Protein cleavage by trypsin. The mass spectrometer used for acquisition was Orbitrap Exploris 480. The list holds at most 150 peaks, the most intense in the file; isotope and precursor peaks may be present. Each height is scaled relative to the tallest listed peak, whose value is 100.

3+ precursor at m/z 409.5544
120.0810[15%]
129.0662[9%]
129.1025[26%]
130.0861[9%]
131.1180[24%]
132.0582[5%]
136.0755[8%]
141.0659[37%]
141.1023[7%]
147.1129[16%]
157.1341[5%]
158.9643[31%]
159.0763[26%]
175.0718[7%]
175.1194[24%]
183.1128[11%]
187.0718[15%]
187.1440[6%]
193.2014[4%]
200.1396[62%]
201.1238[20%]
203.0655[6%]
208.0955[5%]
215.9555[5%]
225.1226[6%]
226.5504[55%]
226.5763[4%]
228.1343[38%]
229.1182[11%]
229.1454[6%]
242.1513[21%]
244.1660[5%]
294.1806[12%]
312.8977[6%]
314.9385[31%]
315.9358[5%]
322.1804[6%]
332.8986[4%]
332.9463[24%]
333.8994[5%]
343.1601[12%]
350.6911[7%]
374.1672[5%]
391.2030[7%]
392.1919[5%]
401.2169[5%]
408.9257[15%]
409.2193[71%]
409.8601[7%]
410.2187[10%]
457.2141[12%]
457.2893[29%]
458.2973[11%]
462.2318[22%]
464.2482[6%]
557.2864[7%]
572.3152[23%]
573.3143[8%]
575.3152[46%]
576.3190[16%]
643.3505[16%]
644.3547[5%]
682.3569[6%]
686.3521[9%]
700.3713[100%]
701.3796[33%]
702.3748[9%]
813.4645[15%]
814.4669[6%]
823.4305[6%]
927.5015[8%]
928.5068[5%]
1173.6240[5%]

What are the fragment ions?
129.1025: y1-H2O
130.0861: y1-NH3
147.1129: y1
159.0763: a2
187.0718: b2
229.1454: y4(2+)
242.1513: int. IGA
244.1660: y2
322.1804: y6(2+)
343.1601: int. DIN
350.6911: y7(2+)
457.2893: y4
458.2973: y4 M+1
572.3152: y5
573.3143: y5 M+1
643.3505: y6
644.3547: y6 M+1
682.3569: y7-H2O
700.3713: y7
701.3796: y7 M+1
813.4645: y8
814.4669: y8 M+1
927.5015: y9
928.5068: y9 M+1

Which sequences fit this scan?
1. ADINIGADGRPK (confidence 99%)